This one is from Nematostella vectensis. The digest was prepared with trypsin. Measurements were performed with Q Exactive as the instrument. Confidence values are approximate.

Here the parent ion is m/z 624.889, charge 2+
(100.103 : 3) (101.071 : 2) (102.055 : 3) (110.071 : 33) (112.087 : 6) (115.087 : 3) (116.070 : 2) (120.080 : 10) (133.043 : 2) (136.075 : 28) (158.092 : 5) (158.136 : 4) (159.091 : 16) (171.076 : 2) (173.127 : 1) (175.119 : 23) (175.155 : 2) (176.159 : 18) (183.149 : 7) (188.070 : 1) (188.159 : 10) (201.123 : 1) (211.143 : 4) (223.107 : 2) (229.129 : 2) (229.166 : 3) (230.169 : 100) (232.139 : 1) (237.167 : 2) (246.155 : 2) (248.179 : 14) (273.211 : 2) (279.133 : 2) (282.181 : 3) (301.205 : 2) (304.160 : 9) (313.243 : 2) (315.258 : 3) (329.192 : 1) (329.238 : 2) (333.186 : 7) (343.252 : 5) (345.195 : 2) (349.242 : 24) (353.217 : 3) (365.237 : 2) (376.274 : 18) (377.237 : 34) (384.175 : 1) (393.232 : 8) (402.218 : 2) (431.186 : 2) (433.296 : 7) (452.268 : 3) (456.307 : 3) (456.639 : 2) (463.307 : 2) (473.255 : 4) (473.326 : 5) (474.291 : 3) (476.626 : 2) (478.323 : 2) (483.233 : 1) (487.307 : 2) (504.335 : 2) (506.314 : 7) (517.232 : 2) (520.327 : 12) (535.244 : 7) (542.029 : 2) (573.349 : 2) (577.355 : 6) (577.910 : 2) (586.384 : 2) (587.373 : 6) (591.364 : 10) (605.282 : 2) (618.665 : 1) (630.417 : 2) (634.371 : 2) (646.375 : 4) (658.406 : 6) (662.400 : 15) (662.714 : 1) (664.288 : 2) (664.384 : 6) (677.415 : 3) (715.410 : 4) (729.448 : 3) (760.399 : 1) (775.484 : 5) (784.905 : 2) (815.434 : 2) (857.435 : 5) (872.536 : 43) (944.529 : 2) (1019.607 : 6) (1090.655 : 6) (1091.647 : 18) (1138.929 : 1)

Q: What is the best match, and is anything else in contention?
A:
1) (+229.16)-FPIAASGK(+229.16), 0.99

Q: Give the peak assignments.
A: 230.17 is intact tag, 872.54 is y7, 377.24 is b1, 349.24 is a1, 376.27 is y1, 662.40 is y5, 520.33 is y3, 120.08 is imm(F), 591.36 is y4, 433.30 is y2, 587.37 is b3, 658.41 is b4, 775.48 is y6, 474.29 is b2, 282.18 is PIA internal, 729.45 is b5, 353.22 is PIAA internal, 573.35 is y4-18, 630.42 is a4

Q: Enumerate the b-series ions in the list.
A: b1, b2, b3, b4 and b5.